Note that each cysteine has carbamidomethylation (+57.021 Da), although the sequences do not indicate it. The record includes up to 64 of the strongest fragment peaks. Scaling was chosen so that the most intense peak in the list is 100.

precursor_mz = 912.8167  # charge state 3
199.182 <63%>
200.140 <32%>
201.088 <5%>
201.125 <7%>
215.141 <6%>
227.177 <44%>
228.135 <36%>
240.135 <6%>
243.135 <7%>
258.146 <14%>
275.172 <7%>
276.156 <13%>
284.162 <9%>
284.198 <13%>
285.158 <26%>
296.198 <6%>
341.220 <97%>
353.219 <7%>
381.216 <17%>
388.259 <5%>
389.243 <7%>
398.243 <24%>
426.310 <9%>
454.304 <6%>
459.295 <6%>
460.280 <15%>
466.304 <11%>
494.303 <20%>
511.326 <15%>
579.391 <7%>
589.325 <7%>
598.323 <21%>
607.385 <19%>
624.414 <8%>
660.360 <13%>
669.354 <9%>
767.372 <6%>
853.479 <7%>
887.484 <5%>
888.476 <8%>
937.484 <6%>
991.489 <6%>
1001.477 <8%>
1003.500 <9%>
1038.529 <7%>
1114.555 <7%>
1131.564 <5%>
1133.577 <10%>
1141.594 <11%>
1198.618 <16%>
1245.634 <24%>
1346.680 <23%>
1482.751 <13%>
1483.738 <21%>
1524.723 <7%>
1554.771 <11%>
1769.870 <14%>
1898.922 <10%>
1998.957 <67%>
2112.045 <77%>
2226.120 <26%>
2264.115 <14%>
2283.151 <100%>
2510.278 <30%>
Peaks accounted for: a2 (199.182), internal LN-CO (200.140), internal AE (201.088), internal IT (215.141), b2 (227.177), internal LN (228.135), internal LE (243.135), y2-H2O (258.146), y2 (276.156), internal LGL (284.198), internal NLG (285.158), b3 (341.220), y3 (389.243), internal LNLG (398.243), a4 (426.310), b4 (454.304), y4 (460.280), b5-NH3 (494.303), b5 (511.326), y5 (589.325), b6-NH3 (607.385), b6 (624.414), y6 (660.360), y8 (888.476), y18-H2O^2 (991.489), y9 (1003.500), y21-NH3^2 (1133.577), y22^2 (1198.618), y11 (1245.634), y12 (1346.680), y13 (1483.738), y14 (1554.771), y16 (1769.870), y17 (1898.922), y20 (2226.120), y21 (2283.151), y23 (2510.278)
Matches:
- LLNLGLITESQAHTLEDEVAEALQ(+0.98)K: fairly high
Formula: C119H198N30O43
Calculated monoisotopic mass: 2735.4229 Da
Species: Mus musculus
Stretches of unproven order: I7-T8, S10-Q11, L15-E16, E18-V19, Q24-K25

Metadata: The analysed material came from Mus musculus. The study asks how deficiency of insulin-degrading enzyme (IDE) affects protein homeostasis and the unfolded protein response in pancreatic beta cells. Islets from three IDE knockout and three wild-type non-obese diabetic (NOD) mice were compared by label-free proteomics, each sample injected three times. Experimental condition: strain: NOD; material: pancreatic islets. Digested with trypsin. Which instrument? timsTOF. Charge deconvolution was applied to those fragments whose charge was readable.